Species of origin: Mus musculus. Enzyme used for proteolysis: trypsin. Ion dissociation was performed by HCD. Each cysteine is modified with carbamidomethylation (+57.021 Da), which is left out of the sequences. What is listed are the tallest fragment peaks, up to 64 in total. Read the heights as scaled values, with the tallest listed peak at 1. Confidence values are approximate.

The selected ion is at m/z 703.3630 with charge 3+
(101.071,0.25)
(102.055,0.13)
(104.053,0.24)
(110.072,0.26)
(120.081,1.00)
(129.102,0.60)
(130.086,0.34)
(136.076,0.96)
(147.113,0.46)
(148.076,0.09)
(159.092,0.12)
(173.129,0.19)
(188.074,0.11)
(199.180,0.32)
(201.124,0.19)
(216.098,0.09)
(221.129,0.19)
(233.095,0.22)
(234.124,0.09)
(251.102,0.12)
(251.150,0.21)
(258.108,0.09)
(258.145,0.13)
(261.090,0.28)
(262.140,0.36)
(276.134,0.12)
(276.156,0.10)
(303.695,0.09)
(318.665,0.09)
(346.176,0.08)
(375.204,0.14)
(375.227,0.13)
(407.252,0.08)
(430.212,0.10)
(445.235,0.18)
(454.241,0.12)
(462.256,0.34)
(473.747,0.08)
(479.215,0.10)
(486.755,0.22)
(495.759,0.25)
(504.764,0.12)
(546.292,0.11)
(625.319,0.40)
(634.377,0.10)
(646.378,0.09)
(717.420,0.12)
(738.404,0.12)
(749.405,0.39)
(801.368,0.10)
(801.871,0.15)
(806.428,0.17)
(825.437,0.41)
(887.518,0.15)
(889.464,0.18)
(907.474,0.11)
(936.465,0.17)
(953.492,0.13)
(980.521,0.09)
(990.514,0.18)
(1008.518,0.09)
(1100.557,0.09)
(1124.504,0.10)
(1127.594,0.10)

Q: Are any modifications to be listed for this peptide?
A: The answer is no.

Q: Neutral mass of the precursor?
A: The calculation (m/z − 1.00728) × 3 returns 2107.067 Da.

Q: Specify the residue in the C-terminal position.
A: That is lysine (K).

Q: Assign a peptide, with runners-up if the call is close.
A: LHRQVDGTTFQSIYSLDK (firm)

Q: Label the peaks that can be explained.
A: 101.071: Q immonium, 110.072: H immonium, 120.081: F immonium, 129.102: y1-H2O, 130.086: y1-NH3, 136.076: Y immonium, 147.113: y1, 173.129: internal-SI-CO, 201.124: internal-SI, 216.098: internal-QS, 251.102: internal-YS, 251.150: b2, 262.140: y2, 276.134: internal-FQ, 375.204: b6++, 375.227: y3, 407.252: b3, 454.241: b8++, 462.256: y4, 479.215: internal-YSLD, 495.759: b9-H2O++, 504.764: b9++, 625.319: y5, 634.377: b5, 738.404: y6, 749.405: b6, 806.428: b7, 825.437: y7, 889.464: b8-H2O, 907.474: b8, 936.465: y8-NH3, 953.492: y8, 980.521: a9, 990.514: b9-H2O, 1008.518: b9, 1100.557: y9

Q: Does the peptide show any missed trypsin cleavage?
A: 1 (after R3).